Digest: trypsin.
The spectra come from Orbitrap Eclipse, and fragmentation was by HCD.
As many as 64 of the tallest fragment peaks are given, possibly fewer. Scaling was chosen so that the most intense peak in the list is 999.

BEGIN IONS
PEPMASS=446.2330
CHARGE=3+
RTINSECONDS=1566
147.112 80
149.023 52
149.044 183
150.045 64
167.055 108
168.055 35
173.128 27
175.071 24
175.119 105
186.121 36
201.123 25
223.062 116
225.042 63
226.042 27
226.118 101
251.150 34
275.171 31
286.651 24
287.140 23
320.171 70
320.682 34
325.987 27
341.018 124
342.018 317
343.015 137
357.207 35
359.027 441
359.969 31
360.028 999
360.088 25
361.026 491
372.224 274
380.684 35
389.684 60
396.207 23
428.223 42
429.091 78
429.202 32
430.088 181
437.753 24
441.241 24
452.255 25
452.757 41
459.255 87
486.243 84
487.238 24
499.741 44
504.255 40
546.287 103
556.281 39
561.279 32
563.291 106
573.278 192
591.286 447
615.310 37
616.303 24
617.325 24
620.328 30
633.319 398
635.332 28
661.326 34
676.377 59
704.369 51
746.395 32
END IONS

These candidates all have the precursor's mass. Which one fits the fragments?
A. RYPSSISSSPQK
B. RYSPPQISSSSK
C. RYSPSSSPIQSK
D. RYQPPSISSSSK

A

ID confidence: 99%
Identified fragments: 147.112 = y1 | 275.171 = y2 | 287.140 = b5-H2O 2+ | 320.171 = b2 | 372.224 = y3 | 396.207 = b7 2+ | 441.241 = y4-H2O | 459.255 = y4 | 486.243 = b4-H2O | 504.255 = b4 | 546.287 = y5 | 563.291 = a5 | 573.278 = b5-H2O | 591.286 = b5 | 615.310 = y6-H2O | 633.319 = y6 | 676.377 = a6 | 704.369 = b6